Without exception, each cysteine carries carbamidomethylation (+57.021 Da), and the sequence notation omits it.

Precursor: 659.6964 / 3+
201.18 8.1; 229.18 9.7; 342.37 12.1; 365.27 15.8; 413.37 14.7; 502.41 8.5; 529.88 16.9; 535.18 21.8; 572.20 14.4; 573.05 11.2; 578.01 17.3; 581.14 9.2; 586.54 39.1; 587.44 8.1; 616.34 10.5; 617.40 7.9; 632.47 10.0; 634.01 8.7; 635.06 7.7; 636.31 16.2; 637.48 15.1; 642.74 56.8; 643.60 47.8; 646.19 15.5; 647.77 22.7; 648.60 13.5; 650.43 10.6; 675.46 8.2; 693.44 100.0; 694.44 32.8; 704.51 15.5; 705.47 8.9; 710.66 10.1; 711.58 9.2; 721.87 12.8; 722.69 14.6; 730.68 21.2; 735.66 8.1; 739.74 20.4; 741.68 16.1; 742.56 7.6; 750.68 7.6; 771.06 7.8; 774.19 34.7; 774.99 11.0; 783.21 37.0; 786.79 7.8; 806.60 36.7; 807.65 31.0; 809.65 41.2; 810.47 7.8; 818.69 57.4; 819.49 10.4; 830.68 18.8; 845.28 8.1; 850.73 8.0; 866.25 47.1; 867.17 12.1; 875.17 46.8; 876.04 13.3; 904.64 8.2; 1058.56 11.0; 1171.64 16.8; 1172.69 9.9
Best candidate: DLLASGILQM(+15.99)ILGTGISMK, 99%
PTMs: oxidation on M10
Monoisotopic mass: 1976.0686 Da
Precursor mass error: -0.6 ppm
Backbone bonds with an ion: 12 of 18
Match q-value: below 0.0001
Neutral mass: 1976.067 Da
Order not fixed by the main ion series: D1-L2, G6-M10, M18-K19
Labelled peaks: 201.18 a2 | 229.18 b2 | 342.37 b3 | 365.27 y3 | 413.37 b4 | 529.88 b10^2 | 535.18 y5 | 586.54 b11^2 | 634.01 b12-H2O^2 | 636.31 y6 | 642.74 b12^2 | 693.44 y7 | 694.44 y7+i | 721.87 b14^2 | 739.74 y14^2 | 750.68 b15^2 | 783.21 y15^2 | 806.60 y8 | 818.69 y16^2 | 850.73 b17^2 | 875.17 y17^2 | 1058.56 b10 | 1171.64 b11 | 1172.69 b11+i

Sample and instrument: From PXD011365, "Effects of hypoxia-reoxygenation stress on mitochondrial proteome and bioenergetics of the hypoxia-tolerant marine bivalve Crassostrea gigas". The sample was sourced from Magallana gigas. Recorded for this sample: material: gill mitochondria; extract: phosphoprotein-enriched mitochondrial proteins. Protease used: trypsin. Fragment masses are of low resolution, good to about 0.5 m/z.